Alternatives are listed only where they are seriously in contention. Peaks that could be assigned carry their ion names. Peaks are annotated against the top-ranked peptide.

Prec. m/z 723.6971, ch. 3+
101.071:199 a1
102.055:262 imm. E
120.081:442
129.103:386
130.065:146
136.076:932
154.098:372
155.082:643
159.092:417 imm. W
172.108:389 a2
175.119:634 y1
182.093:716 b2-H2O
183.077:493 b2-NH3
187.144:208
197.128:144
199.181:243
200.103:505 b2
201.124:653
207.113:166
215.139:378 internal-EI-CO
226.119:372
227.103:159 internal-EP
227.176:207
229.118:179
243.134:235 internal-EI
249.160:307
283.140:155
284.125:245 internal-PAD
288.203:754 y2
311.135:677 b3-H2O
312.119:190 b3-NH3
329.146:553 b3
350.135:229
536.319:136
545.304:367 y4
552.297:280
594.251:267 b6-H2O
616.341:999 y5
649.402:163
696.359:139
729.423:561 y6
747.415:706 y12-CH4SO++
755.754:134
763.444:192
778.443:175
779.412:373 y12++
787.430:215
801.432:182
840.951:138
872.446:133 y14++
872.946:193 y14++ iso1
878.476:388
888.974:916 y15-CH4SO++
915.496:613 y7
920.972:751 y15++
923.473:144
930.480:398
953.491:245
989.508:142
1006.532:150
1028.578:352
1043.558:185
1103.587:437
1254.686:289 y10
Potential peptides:
1. QAEPADM(ox)RPEIWIAQELR [0.99]
Modified residues: oxidation on M7; Elemental formula: C94H149N27O30S; Monoisotopic mass: 2168.0684 Da; Precursor error: +0.5 ppm; Share of listed intensity explained: 57%; Cleavages seen: 11 of 17; From protein: Bcl-2-like protein 11 (BCL2L11, O43521); Location: 136-153; Species: Homo sapiens; Neutral mass: 2168.069 Da

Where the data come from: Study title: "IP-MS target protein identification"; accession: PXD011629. The sample: material: SDS-PAGE gel band of immunoprecipitate; treatment: immunoprecipitation with monoclonal antibody; extract: antibody pull-down, in-gel digest. Proteolysis was carried out with trypsin. Fragmentation = HCD.